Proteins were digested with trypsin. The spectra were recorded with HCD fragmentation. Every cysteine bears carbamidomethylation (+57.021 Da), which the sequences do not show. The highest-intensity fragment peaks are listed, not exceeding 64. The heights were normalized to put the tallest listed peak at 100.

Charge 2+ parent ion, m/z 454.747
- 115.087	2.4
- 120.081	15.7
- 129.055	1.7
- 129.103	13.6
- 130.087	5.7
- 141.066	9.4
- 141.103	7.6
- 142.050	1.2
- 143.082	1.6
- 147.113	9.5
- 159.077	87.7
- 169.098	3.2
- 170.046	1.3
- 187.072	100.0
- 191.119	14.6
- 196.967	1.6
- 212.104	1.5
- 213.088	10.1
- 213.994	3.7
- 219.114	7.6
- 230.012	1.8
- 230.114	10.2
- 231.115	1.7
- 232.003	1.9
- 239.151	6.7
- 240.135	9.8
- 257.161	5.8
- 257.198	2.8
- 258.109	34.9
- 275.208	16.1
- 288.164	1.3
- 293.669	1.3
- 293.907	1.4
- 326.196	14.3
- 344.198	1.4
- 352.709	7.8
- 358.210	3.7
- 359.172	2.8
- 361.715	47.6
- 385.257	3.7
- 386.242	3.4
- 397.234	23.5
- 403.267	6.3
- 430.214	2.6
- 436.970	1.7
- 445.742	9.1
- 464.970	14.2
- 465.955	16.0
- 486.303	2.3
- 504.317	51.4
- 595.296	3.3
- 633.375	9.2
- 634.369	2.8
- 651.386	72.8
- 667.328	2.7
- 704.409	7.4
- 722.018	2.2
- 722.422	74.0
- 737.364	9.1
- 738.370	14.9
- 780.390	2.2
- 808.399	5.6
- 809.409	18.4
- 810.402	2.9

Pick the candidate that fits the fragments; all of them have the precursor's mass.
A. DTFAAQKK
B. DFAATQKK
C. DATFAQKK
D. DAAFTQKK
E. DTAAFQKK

DAAFTQKK, option D. How many b and y ions match? 4 for A, 5 for B, 7 for C, 11 for D and 4 for E.

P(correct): 99%
Assigned peaks: y1+ = 147.113, y2+ = 275.208, y3+ = 403.267, y4+ = 504.317, y5+ = 651.386, y5++ = 326.196, y6+ = 722.422, y6++ = 361.715, y7++ = 397.234, b2+ = 187.072, b3+ = 258.109, y1-H2O+ = 129.103, y1-NH3+ = 130.087, y2-H2O+ = 257.198, y3-H2O+ = 385.257, y3-NH3+ = 386.242, y4-H2O+ = 486.303, y5-H2O+ = 633.375, y6-H2O+ = 704.409, y6-H2O++ = 352.709, a2+ = 159.077, a3+ = 230.114, p-H2O++ = 445.742, internal AA-CO = 115.087, internal AA = 143.082, internal AF-CO = 191.119, internal AF = 219.114, internal QK = 257.161, internal TQK = 358.210, immonium F = 120.081